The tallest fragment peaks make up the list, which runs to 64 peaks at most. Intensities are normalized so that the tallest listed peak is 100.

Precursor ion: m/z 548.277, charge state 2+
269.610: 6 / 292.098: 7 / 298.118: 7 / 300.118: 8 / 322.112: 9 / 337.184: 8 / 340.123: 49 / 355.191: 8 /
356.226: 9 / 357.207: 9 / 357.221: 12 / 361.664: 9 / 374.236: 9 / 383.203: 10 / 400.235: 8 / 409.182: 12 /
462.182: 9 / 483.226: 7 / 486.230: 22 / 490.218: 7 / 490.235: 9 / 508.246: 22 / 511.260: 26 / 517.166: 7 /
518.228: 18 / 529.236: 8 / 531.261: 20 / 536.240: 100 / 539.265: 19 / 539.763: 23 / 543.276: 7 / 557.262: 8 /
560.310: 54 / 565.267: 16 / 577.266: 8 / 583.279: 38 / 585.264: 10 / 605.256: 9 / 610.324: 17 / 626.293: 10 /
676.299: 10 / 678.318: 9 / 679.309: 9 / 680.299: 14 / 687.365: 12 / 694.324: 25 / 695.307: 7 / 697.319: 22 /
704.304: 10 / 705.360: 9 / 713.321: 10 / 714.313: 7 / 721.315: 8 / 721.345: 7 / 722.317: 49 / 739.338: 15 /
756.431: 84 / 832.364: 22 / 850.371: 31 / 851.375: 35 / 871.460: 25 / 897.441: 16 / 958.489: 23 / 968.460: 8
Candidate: HSDPVWQVK
Estimated confidence: very strong
Mods: none
Formula: C50H74N14O14
Bonds covered: 6 of 8
Neutral mass: 1094.539 Da
Stretches of unproven order: P4-V5, V8-K9
Peaks accounted for:
* 374.24 = y3
* 560.31 = y4
* 756.43 = y6
* 871.46 = y7
* 958.49 = y8
* 340.12 = b3
* 536.24 = b5
* 722.32 = b6
* 361.66 = b6 2+
* 850.37 = b7
* 356.23 = y3-H2O
* 357.21 = y3-NH3
* 322.11 = b3-H2O
* 518.23 = b5-H2O
* 704.30 = b6-H2O
* 832.36 = b7-H2O
* 508.25 = a5
* 694.32 = a6
* 539.27 = prec-H2O 2+
* 539.76 = prec-NH3 2+
* 300.12 = internal-SDP
* 383.20 = internal-PVW
* 511.26 = internal-PVWQ
* 610.32 = internal-PVWQV

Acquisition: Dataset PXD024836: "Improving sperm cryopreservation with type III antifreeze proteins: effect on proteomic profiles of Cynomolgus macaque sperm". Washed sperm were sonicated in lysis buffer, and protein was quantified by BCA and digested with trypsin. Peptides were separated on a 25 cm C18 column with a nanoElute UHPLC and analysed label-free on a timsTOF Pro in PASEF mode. Digestion protease: trypsin. Acquisition was done on timsTOF Pro.